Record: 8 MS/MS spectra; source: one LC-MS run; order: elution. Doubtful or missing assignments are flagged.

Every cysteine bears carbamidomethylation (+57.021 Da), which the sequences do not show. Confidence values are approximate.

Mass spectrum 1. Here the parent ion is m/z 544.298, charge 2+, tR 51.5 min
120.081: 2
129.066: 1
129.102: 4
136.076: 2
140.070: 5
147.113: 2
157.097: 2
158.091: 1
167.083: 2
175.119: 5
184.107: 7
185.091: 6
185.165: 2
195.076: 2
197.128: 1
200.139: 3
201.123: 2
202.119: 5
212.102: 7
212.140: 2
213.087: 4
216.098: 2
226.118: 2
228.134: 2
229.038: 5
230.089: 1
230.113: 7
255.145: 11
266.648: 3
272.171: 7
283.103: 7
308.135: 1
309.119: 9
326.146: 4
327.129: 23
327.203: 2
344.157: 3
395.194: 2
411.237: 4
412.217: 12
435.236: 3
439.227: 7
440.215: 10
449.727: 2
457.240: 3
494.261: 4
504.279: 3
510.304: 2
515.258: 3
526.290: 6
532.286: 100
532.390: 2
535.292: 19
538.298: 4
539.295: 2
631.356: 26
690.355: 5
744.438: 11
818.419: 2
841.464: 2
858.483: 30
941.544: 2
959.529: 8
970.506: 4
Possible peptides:
1. QTNLVPYPR [high, 99%]
Observed mass: 1086.581 Da; Peptide ends: one end was not made by the enzyme
Fragment ions: 175.12: y1 +R | 272.17: y2 +P | 435.24: y3 +Y | 532.29: y4 +P | 266.65: y4++ | 631.36: y5 +V | 744.44: y6 +L | 858.48: y7 +N | 959.53: y8 +T | 230.11: b2 +QT | 344.16: b3 +N | 457.24: b4 +L | 158.09: y1-NH3 | 255.15: y2-NH3 | 515.26: y4-NH3 | 841.46: y7-NH3 | 212.10: b2-H2O | 213.09: b2-NH3 | 326.15: b3-H2O | 327.13: b3-NH3 | 439.23: b4-H2O | 440.22: b4-NH3 | 538.30: b5-H2O | 202.12: a2 | 535.29: parent-H2O++ | 197.13: internal VP | 200.14: internal NL-CO | 216.10: internal TN | 228.13: internal NL | 327.20: internal NLV | 136.08: imm Y

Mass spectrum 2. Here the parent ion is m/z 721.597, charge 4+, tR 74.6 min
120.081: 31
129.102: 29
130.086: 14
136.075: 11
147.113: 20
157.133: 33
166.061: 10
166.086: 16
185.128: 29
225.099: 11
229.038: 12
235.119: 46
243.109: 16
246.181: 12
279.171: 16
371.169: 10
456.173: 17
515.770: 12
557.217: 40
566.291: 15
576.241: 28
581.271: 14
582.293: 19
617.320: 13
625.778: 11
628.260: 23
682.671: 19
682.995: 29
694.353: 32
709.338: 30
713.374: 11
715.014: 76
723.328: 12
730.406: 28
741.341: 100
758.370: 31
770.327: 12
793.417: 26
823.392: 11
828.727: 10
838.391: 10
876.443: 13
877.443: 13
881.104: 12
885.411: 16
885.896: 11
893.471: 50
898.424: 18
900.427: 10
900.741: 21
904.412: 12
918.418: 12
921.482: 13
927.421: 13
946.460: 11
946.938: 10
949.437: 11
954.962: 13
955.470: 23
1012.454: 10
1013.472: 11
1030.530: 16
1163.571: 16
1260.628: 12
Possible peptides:
1. LATDKN(-nh3)DPHLCDFIETHYLNEQVK [medium, 70%]
Observed mass: 2882.359 Da
Fragment ions: 147.11: y1 +K | 246.18: y2 +V | 617.32: y5 +NEQ | 730.41: y6 +L | 893.47: y7 +Y | 1030.53: y8 +H | 515.77: y8++ | 566.29: y9++ +T | 1260.63: y10 +E | 898.42: y14++ | 954.96: y15++ +L | 682.67: y16+++ +H | 715.01: y17+++ +P | 900.43: y22+++ | 185.13: b2 +LA | 741.34: b7 | 371.17: b7++ | 838.39: b8 +P | 927.42: b16++ | 129.10: y1-H2O | 130.09: y1-NH3 | 713.37: y6-NH3 | 876.44: y7-NH3 | 946.46: y15-NH3++ | 723.33: b7-H2O | 918.42: b16-H2O++ | 157.13: a2 | 235.12: internal PH | 456.17: internal DKN(-nh3)D | 770.33: internal PHLCDF | 120.08: imm F | 136.08: imm Y | 877.44: y7-NH3 13C | 955.47: y15++ 13C

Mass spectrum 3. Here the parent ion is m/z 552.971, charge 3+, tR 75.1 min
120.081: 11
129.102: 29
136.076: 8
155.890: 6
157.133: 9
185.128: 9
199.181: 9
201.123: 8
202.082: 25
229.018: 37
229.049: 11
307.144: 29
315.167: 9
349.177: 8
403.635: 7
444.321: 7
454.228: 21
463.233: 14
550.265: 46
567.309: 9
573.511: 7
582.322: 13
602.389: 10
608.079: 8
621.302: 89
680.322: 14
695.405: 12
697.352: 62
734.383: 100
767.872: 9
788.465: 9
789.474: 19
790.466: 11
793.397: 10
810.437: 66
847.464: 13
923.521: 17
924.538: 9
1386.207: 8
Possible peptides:
1. DLKPENLLLASK(fo)CK [fairly high, 90%]
Observed mass: 1655.891 Da
Fragment ions: 307.14: y2 +CK | 463.23: y3 +K(fo) | 550.27: y4 +S | 621.30: y5 +A | 734.38: y6 +L | 847.46: y7 +L | 697.35: b6 | 349.18: b6++ | 810.44: b7 +L | 923.52: b8 +L | 129.10: y1-H2O | 680.32: b6-NH3 | 201.12: a2 | 157.13: internal LA-CO | 185.13: internal LA | 315.17: internal ASK(fo) | 454.23: internal PENL | 567.31: internal PENLL

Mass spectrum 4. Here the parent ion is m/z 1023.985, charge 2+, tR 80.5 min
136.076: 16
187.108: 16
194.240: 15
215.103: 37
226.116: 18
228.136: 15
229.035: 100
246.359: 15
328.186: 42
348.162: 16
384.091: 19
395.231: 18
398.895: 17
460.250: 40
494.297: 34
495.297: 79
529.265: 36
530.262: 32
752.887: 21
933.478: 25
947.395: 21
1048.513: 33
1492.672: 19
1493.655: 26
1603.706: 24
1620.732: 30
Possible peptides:
1. DVIVQDDDVDCTLVEK(fo)R [low, 40%]
Observed mass: 2045.955 Da
Fragment ions: 460.25: y3 +EK(fo)R | 933.48: y7 | 1048.51: y8 +D | 1492.67: y12 | 1620.73: y13 +Q | 215.10: b2 +DV | 328.19: b3 +I | 1603.71: y13-NH3 | 187.11: a2

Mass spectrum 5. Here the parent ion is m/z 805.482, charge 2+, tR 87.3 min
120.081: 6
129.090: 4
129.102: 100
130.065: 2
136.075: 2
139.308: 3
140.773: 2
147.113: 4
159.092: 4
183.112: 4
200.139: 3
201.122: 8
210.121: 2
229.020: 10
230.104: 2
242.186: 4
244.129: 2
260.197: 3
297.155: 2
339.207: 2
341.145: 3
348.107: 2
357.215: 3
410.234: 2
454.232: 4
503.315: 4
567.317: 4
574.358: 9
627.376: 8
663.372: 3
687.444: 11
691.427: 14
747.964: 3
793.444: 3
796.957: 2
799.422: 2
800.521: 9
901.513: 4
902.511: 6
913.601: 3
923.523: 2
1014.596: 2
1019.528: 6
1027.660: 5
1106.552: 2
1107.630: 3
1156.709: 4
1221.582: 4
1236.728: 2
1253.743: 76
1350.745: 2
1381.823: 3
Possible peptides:
1. DLKPENLLLAS(fo)KLK [low, 55%]
2. DLKPENLLLASK(fo)LK [very low, 30%]
Positional isomers that this scan does not fully resolve.
From protein: Calcium/calmodulin-dependent protein kinase type II subunit alpha (CAMK2A, Q9UQM7); Position in protein: 135-148; Observed mass: 1608.949 Da
Fragment ions (top candidate): 147.11: y1 +K | 260.20: y2 +L | 503.32: y4 +S(fo)K | 574.36: y5 +A | 687.44: y6 +L | 800.52: y7 +L | 913.60: y8 +L | 1027.66: y9 +N | 1156.71: y10 +E | 1253.74: y11 +P | 627.38: y11++ | 1381.82: y12 +K | 691.43: y12++ | 747.96: y13++ +L | 357.22: b3 +DLK | 923.52: b8 | 1107.63: b10 +LA | 1350.75: b12 +S(fo)K | 129.10: y1-H2O | 242.19: y2-H2O | 1236.73: y11-NH3 | 339.21: b3-H2O | 201.12: a2 | 796.96: parent-NH3++ | 244.13: internal S(fo)K | 341.15: internal PEN | 454.23: internal PENL | 567.32: internal PENLL

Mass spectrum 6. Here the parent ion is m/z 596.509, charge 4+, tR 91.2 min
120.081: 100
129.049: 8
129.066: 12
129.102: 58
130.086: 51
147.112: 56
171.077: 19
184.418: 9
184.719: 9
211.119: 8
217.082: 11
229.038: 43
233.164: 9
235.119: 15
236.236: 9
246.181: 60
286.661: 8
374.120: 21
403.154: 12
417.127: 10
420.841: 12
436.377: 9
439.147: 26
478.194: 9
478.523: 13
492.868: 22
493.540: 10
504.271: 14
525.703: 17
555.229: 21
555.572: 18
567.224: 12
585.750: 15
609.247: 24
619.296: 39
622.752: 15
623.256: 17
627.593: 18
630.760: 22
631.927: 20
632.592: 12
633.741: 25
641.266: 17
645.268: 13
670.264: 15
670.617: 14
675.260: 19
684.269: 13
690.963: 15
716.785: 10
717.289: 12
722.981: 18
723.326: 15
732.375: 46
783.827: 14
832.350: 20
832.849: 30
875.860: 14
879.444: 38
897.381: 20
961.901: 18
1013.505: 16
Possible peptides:
1. TDPHLCDFLETHFLDEEVK + a calcium ion in place of two protons (+37.947 Da) (site open) [fairly high, 90%]
From protein: Ferritin light chain (FTL, P02792); Position in protein: 122-140; Observed mass: 2382.007 Da
Fragment ions: 147.11: y1 +K | 246.18: y2 +V | 504.27: y4 +EE | 619.30: y5 +D | 732.38: y6 +L | 879.44: y7 +F | 722.98: y17+++ | 217.08: b2 +TD | 439.15: b7++ | 633.74: b10++ +FLE | 684.27: b11++ +T | 670.26: b16+++ | 129.10: y1-H2O | 130.09: y1-NH3 | 675.26: b11-H2O++ | 235.12: internal PH | 374.12: internal DEE | 120.08: imm F

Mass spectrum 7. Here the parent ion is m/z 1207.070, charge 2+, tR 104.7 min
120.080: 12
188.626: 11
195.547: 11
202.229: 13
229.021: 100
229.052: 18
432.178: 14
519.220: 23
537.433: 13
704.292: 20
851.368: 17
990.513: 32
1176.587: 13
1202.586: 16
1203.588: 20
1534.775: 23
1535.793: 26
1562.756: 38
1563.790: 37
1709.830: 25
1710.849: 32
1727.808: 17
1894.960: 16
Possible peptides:
1. SGPFGQIFRPDNFVFGQSGAGNN [fairly high, 90%]
Observed mass: 2412.125 Da; Peptide ends: one end was not made by the enzyme
Fragment ions: 432.18: y5 | 519.22: y6 +S | 704.29: y8 +GQ | 851.37: y9 +F | 990.51: b9 | 1202.59: b11 +PD | 1562.76: b14 +NFV | 1709.83: b15 +F | 1894.96: b17 +GQ | 1534.78: a14 | 120.08: imm F | 1203.59: b11 13C

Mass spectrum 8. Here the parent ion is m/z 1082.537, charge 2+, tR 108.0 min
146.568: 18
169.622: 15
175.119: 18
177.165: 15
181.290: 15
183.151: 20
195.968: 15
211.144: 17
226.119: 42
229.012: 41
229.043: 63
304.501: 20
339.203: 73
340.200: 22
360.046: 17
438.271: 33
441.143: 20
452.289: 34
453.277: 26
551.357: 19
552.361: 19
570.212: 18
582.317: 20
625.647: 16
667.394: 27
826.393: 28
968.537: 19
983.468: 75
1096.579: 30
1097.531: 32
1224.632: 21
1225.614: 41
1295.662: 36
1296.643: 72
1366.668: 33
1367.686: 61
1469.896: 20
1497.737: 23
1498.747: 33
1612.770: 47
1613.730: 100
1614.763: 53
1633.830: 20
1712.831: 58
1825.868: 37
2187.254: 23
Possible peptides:
1. LPQLVDMAAQ(deam)IASGMAYVER [very low, 35%]
Observed mass: 2163.059 Da
Fragment ions: 175.12: y1 +R | 983.47: y9 | 1296.64: y12 +AQ(deam)I | 1367.69: y13 +A | 1613.73: y15 +DM | 1712.83: y16 +V | 1825.87: y17 +L | 211.14: b2 +LP | 339.20: b3 +Q | 452.29: b4 +L | 551.36: b5 +V | 183.15: a2 | 438.27: internal PQLV

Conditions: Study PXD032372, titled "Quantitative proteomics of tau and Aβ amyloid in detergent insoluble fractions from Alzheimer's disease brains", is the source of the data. Sample species: Homo sapiens. Sample details: material: frontal cortex; clinical group: Alzheimer's disease. The enzyme used for digestion was trypsin. Mass spectrometer Orbitrap Eclipse, fragmentation HCD.